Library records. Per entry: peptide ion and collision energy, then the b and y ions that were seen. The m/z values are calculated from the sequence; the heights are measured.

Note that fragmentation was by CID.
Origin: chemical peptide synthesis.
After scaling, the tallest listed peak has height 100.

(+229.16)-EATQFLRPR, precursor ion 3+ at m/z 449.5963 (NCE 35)
919.509 , 9 = b(6)
806.425 , 31 = b(5)
688.425 , 19 = y(5)
659.356 , 100 = b(4)
586.835 , 72 = b(8)²⁺
541.357 , 25 = y(4)
538.309 , 69 = b(7)²⁺
531.298 , 75 = b(3)
494.788 , 62 = y(8)²⁺
459.269 , 9 = y(7)²⁺
430.250 , 78 = b(2)
408.746 , 12 = y(6)²⁺
359.213 , 44 = b(1)
344.716 , 12 = y(5)²⁺
272.172 , 84 = y(2)
271.182 , 12 = y(4)²⁺
175.119 , 28 = y(1)

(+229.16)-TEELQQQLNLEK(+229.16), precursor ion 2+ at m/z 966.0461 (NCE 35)
1600.874 , 12 = y(11)
1555.817 , 45 = b(11)
1471.832 , 27 = y(10)
1426.774 , 31 = b(10)
1342.789 , 44 = y(9)
1313.690 , 39 = b(9)
1229.705 , 45 = y(8)
1199.647 , 51 = b(8)
1101.646 , 53 = y(7)
1086.563 , 77 = b(7)
973.588 , 29 = y(6)
958.504 , 12 = b(6)
845.529 , 76 = y(5)
830.446 , 99 = b(5)
800.941 , 1 = y(11)²⁺
732.445 , 83 = y(4)
702.387 , 68 = b(4)
618.402 , 39 = y(3)
589.303 , 100 = b(3)
505.318 , 44 = y(2)
487.298 , 8 = y(6)²⁺
460.260 , 45 = b(2)
376.276 , 67 = y(1)
331.218 , 14 = b(1)

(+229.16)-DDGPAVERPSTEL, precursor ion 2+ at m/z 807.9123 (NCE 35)
1270.627 , 13 = y(12)
1253.632 , 2 = b(10)
1155.600 , 100 = y(11)
1098.579 , 10 = y(10)
1069.548 , 5 = b(8)
1001.526 , 2 = y(9)
930.489 , 6 = y(8)
913.446 , 20 = b(7)
831.421 , 6 = y(7)
784.404 , 13 = b(6)
742.365 , 37 = b(12)²⁺
702.378 , 15 = y(6)
685.335 , 13 = b(5)
677.844 , 4 = b(11)²⁺
627.320 , 3 = b(10)²⁺
614.298 , 1 = b(4)
546.277 , 5 = y(5)
535.277 , 15 = b(8)²⁺
517.246 , 7 = b(3)
460.224 , 90 = b(2)
362.192 , 2 = y(3)
345.197 , 20 = b(1)

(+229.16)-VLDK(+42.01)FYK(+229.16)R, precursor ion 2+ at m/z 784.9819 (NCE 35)
1394.845 , 20 = b(7)
1240.725 , 26 = y(7)
1127.641 , 17 = y(6)
1037.587 , 6 = b(6)
1012.614 , 100 = y(5)
874.524 , 8 = b(5)
842.509 , 13 = y(4)
727.455 , 13 = b(4)
697.926 , 25 = b(7)²⁺
695.440 , 10 = y(3)
620.866 , 9 = y(7)²⁺
564.324 , 7 = y(6)²⁺
557.350 , 96 = b(3)
532.377 , 5 = y(2)
506.811 , 91 = y(5)²⁺
442.323 , 14 = b(2)
329.239 , 22 = b(1)

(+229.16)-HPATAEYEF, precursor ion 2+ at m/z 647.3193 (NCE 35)
1128.552 , 1 = b(8)
999.510 , 11 = b(7)
927.409 , 7 = y(8)
836.446 , 17 = b(6)
759.320 , 2 = y(6)
707.404 , 6 = b(5)
636.367 , 3 = b(4)
587.235 , 2 = y(4)
564.780 , 100 = b(8)²⁺
535.319 , 5 = b(3)
500.258 , 26 = b(7)²⁺
458.192 , 3 = y(3)
418.727 , 21 = b(6)²⁺
367.229 , 9 = b(1)
354.206 , 1 = b(5)²⁺
295.129 , 1 = y(2)

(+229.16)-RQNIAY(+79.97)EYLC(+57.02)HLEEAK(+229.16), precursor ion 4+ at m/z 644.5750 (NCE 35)
1460.714 , 1 = b(9)
1184.566 , 1 = b(7)
1115.572 , 3 = y(7)
1064.990 , 1 = b(14)²⁺
1031.481 , 1 = y(14)²⁺
1000.469 , 1 = b(13)²⁺
974.460 , 4 = y(13)²⁺
955.541 , 4 = y(6)
935.947 , 3 = b(12)²⁺
917.918 , 13 = y(12)²⁺
882.399 , 10 = y(11)²⁺
879.405 , 19 = b(11)²⁺
818.482 , 31 = y(5)
812.494 , 17 = b(5)
810.876 , 66 = b(10)²⁺
760.884 , 3 = y(10)²⁺
741.457 , 4 = b(4)
734.008 , 25 = b(15)³⁺
730.860 , 58 = b(9)²⁺
710.329 , 48 = b(14)³⁺
705.398 , 96 = y(4)
696.363 , 5 = y(9)²⁺
687.990 , 6 = y(14)³⁺
674.318 , 53 = b(8)²⁺
667.315 , 52 = b(13)³⁺
628.373 , 14 = b(3)
624.301 , 100 = b(12)³⁺
614.831 , 38 = y(8)²⁺
612.281 , 22 = y(12)³⁺
592.787 , 26 = b(7)²⁺
588.602 , 14 = y(11)³⁺
586.606 , 58 = b(11)³⁺
576.355 , 58 = y(3)
558.289 , 14 = y(7)²⁺
528.265 , 10 = b(6)²⁺
514.330 , 5 = b(2)
507.592 , 2 = y(10)³⁺
478.274 , 14 = y(6)²⁺
464.578 , 3 = y(9)³⁺
447.313 , 36 = y(2)
409.745 , 2 = y(5)²⁺
406.751 , 8 = b(5)²⁺
386.271 , 3 = b(1)
376.276 , 33 = y(1)
372.529 , 2 = y(7)³⁺
371.232 , 11 = b(4)²⁺
314.690 , 7 = b(3)²⁺
257.669 , 2 = b(2)²⁺

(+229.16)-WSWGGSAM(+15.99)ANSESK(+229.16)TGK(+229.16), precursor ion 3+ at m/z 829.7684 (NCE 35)
1509.663 , 15 = b(12)
1380.620 , 7 = b(11)
1379.789 , 7 = y(9)
1308.752 , 11 = y(8)
1293.588 , 7 = b(10)
1194.709 , 11 = y(7)
1179.545 , 7 = b(9)
1108.508 , 15 = b(8)
1107.677 , 15 = y(6)
1056.515 , 30 = b(16)²⁺
1036.528 , 100 = y(16)²⁺
1028.004 , 19 = b(15)²⁺
993.012 , 33 = y(15)²⁺
978.635 , 41 = y(5)
977.480 , 37 = b(14)²⁺
961.473 , 70 = b(7)
899.972 , 63 = y(14)²⁺
891.603 , 33 = y(4)
890.436 , 19 = b(6)
871.461 , 22 = y(13)²⁺
842.951 , 7 = y(12)²⁺
799.435 , 30 = y(11)²⁺
763.916 , 15 = y(10)²⁺
746.382 , 26 = b(4)
690.398 , 52 = y(9)²⁺
689.361 , 37 = b(3)
654.880 , 19 = y(8)²⁺
597.858 , 37 = y(7)²⁺
534.345 , 48 = y(3)
503.282 , 41 = b(2)
489.821 , 100 = y(5)²⁺
446.305 , 15 = y(4)²⁺
433.297 , 33 = y(2)
416.250 , 52 = b(1)
376.276 , 22 = y(1)

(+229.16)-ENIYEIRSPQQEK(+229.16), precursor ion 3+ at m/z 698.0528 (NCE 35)
1147.631 , 1 = b(7)
991.530 , 4 = b(6)
945.520 , 11 = y(6)
878.446 , 53 = b(5)
867.473 , 24 = y(12)²⁺
858.488 , 22 = y(5)
810.451 , 4 = y(11)²⁺
794.420 , 4 = b(11)²⁺
761.435 , 3 = y(4)
753.909 , 7 = y(10)²⁺
749.403 , 9 = b(4)
730.391 , 2 = b(10)²⁺
672.378 , 5 = y(9)²⁺
666.361 , 12 = b(9)²⁺
633.377 , 10 = y(3)
617.835 , 9 = b(8)²⁺
607.856 , 100 = y(8)²⁺
586.340 , 10 = b(3)
574.319 , 17 = b(7)²⁺
551.314 , 3 = y(7)²⁺
505.318 , 6 = y(2)
473.256 , 9 = b(2)
429.748 , 3 = y(5)²⁺
376.276 , 13 = y(1)
359.213 , 6 = b(1)
253.163 , 1 = y(2)²⁺

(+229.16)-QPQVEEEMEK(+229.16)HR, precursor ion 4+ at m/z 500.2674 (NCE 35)
811.451 , 2 = b(5)
772.390 , 1 = y(10)²⁺
708.361 , 66 = y(9)²⁺
682.409 , 11 = b(4)
658.827 , 100 = y(8)²⁺
608.650 , 4 = b(11)³⁺
594.306 , 59 = y(7)²⁺
583.340 , 30 = b(3)
547.614 , 8 = y(11)³⁺
529.784 , 18 = y(6)²⁺
472.577 , 22 = y(9)³⁺
465.263 , 11 = y(5)²⁺
455.282 , 1 = b(2)
439.554 , 10 = y(8)³⁺
399.743 , 4 = y(4)²⁺
396.540 , 3 = y(7)³⁺
358.229 , 30 = b(1)
335.222 , 2 = y(3)²⁺
310.511 , 2 = y(5)³⁺
175.119 , 3 = y(1)

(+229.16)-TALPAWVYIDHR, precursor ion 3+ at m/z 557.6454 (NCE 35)
1131.640 , 1 = b(8)
1059.537 , 1 = y(8)
988.500 , 5 = y(7)
968.577 , 15 = b(7)
869.508 , 39 = b(6)
802.421 , 31 = y(6)
748.909 , 4 = b(11)²⁺
703.352 , 100 = y(5)
683.429 , 91 = b(5)
612.392 , 1 = b(4)
578.799 , 4 = y(9)²⁺
540.289 , 41 = y(4)
530.272 , 6 = y(8)²⁺
515.339 , 44 = b(3)
494.754 , 18 = y(7)²⁺
427.205 , 15 = y(3)
402.255 , 20 = b(2)
352.180 , 17 = y(5)²⁺
312.178 , 39 = y(2)
270.648 , 1 = y(4)²⁺
175.119 , 3 = y(1)